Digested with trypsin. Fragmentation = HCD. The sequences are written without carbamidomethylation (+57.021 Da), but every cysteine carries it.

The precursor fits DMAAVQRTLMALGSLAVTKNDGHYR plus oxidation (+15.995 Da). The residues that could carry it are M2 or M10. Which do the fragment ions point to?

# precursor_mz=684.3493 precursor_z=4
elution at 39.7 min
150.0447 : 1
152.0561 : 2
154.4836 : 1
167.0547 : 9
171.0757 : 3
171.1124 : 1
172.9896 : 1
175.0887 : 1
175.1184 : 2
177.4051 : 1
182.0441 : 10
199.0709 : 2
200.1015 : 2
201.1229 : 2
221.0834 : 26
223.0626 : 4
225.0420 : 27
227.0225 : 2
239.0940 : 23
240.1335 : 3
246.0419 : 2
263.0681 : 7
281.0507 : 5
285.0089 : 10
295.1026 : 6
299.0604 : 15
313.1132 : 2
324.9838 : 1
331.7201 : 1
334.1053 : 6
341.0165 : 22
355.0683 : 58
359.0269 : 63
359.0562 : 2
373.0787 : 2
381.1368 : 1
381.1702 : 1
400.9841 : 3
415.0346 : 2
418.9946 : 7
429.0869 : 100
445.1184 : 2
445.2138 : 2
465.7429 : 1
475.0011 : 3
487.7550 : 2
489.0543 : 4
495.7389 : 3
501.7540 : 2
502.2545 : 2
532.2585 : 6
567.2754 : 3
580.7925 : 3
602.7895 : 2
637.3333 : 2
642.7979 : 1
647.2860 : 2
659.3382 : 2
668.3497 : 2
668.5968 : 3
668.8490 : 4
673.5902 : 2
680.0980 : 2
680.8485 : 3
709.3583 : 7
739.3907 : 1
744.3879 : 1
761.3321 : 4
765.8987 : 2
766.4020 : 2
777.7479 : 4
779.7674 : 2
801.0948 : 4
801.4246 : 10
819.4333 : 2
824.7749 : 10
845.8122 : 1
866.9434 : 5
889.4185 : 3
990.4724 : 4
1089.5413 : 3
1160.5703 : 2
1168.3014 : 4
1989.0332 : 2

The peptide is DM[Oxidation]AAVQRTLMALGSLAVTKNDGHYR, with the modification on M2. It is M2, and not M10, that fits b2 at 263.0681, b3 at 334.1053 and y23³⁺ at 824.7749.

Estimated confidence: confident
Fragment assignments: y1 at 175.1184; b2-CH4SO at 199.0709; b2 at 263.0681; b3 at 334.1053; y6²⁺ at 381.1702; b8²⁺ at 445.2138; y8²⁺ at 495.7389; b9²⁺ at 501.7540; b9²⁺ M+1 at 502.2545; y4 at 532.2585; b10²⁺ at 567.2754; y10²⁺ at 580.7925; b11²⁺ at 602.7895; y11²⁺ at 637.3333; y5 at 647.2860; b12²⁺ at 659.3382; p-CH4SO⁴⁺ at 668.3497; p-CH4SO⁴⁺ M+1 at 668.5968; p-CH4SO⁴⁺ M+2 at 668.8490; p-NH3⁴⁺ at 680.0980; y12²⁺ at 680.8485; y13²⁺ at 709.3583; y20³⁺ at 744.3879; y6 at 761.3321; y14²⁺ at 765.8987; y14²⁺ M+1 at 766.4020; y22³⁺ at 801.0948; y15²⁺ at 801.4246; y23³⁺ at 824.7749; y16²⁺ at 866.9434; b8 at 889.4185; y8 at 990.4724; y9 at 1089.5413; y10 at 1160.5703